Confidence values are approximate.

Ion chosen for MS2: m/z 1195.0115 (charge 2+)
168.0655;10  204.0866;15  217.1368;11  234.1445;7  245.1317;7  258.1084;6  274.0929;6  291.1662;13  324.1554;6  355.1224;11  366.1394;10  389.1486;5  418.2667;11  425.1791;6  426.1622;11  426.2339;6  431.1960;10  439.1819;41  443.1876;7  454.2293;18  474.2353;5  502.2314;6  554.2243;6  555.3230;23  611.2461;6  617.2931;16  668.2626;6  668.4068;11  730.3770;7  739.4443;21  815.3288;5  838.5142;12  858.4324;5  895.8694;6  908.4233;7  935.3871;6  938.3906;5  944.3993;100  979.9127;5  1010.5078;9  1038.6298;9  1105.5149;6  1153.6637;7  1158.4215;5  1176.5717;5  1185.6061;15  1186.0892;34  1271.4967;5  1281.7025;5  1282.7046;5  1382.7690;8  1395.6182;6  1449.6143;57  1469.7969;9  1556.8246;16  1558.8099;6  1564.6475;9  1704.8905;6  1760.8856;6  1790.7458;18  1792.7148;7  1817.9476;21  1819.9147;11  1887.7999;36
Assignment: MLADAPPQ[+0.9840]DPSC[+57.0215]C[+57.0215]SGALYYGSK, 0.98
PTMs: deamidation on Q8, carbamidomethylation on C12 and carbamidomethylation on C13
Chemical formula: C101H153N25O36S3
Theoretical neutral mass: 2388.0072 Da
Error: +0.5 ppm
Matched intensity: 50%
Bonds covered: 12 of 21
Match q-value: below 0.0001
Protein: Inter-alpha-trypsin inhibitor heavy chain H2 (ITIH2, P19823)
Location: 639-660
Neutral mass: 2388.008 Da
Interpreted peaks: 217.1368 = a2, 234.1445 = y2, 245.1317 = b2, 258.1084 = ADA internal, 291.1662 = y3, 324.1554 = PPQ[+0.9840] internal, 431.1960 = b4, 439.1819 = PPQ[+0.9840]D internal, 454.2293 = y4, 474.2353 = a5, 502.2314 = b5, 617.2931 = y5, 730.3770 = y6, 858.4324 = y8, 895.8694 = y16²⁺, 935.3871 = y17-H2O²⁺, 944.3993 = y17²⁺, 979.9127 = y18²⁺, 1449.6143 = y13, 1564.6475 = y14, 1790.7458 = y16, 1887.7999 = y17

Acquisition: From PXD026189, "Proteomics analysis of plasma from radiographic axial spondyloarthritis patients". Taxon: Homo sapiens. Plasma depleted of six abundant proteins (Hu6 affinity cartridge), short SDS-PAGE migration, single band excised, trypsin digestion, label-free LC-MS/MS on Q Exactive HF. Sample conditions: material: depleted plasma; treatment: adalimumab; clinical group: axial spondyloarthritis, non-responder. For digestion, trypsin was used. What were the spectra measured on? Q Exactive HF.